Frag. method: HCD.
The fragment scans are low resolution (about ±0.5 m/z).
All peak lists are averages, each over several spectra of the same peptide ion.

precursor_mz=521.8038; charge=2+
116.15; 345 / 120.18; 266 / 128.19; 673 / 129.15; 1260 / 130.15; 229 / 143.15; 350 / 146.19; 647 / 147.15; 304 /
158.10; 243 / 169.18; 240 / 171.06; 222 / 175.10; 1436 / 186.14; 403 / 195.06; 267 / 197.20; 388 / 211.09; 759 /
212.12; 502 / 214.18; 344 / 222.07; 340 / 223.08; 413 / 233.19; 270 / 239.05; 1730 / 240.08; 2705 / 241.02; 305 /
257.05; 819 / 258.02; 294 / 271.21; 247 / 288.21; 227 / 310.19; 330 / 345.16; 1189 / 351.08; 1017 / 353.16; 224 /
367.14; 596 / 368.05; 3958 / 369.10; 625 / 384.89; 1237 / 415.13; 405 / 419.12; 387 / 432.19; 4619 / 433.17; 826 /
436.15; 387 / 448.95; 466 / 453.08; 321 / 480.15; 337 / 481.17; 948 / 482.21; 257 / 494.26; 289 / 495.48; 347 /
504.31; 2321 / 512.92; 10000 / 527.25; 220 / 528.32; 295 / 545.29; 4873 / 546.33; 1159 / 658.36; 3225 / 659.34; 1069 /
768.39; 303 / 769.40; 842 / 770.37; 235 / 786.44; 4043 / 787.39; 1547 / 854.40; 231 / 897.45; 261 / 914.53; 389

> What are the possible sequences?
- QQQLLSGIR (confidence 99%)

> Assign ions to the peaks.
y1-NH3 158.10 | y1 175.10 | b2-H2O 239.05 | b2-NH3 240.08 | b2 257.05 | y2-NH3 271.21 | y2 288.21 | y3 345.16 | b3-H2O 367.14 | b3-NH3 368.05 | b3-NH3 13C 369.10 | y4-NH3 415.13 | y4 432.19 | y4 13C 433.17 | b4-H2O 480.15 | b4-NH3 481.17 | b4-NH3 13C 482.21 | precursor-H2O++ 512.92 | y5-H2O 527.25 | y5-NH3 528.32 | y5 545.29 | y5 13C 546.33 | y6 658.36 | y6 13C 659.34 | y7-H2O 768.39 | y7-NH3 769.40 | y7-NH3 13C 770.37 | y7 786.44 | y7 13C 787.39 | y8-NH3 897.45 | y8 914.53

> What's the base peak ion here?
Ion: precursor-H2O++. m/z: 512.92. Corresponds to the whole peptide after loss of water.